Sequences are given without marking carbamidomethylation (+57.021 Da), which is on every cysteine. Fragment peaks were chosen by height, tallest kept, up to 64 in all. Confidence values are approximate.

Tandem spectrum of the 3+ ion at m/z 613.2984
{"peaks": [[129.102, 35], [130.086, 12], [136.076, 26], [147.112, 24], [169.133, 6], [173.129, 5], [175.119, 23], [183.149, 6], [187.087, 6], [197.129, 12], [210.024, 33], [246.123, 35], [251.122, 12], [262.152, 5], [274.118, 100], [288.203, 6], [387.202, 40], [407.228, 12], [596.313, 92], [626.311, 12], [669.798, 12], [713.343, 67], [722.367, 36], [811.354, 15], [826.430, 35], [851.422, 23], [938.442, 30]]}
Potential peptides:
#1 SWILPSSESEFEEGIK: 90%
Formula: C83H124N18O29
Calculated mass: 1836.8782 Da
Intensity explained: 48%
Measured neutral mass: 1836.873 Da
Order not fixed by the main ion series: S1-W2, P5-E8, F11-I15
Interpreted peaks: y(1) 147.112 | y(6) 722.367 | y(7) 851.422 | y(8) 938.442 | y(12)^2 669.798 | b(2) 274.118 | b(3) 387.202 | y(1)-H2O 129.102 | y(1)-NH3 130.086 | a(2) 246.123

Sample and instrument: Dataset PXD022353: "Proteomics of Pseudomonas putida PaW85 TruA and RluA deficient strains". Organism of origin: Pseudomonas putida KT2440. Cleavage enzyme: trypsin. Instrument: LTQ Orbitrap XL.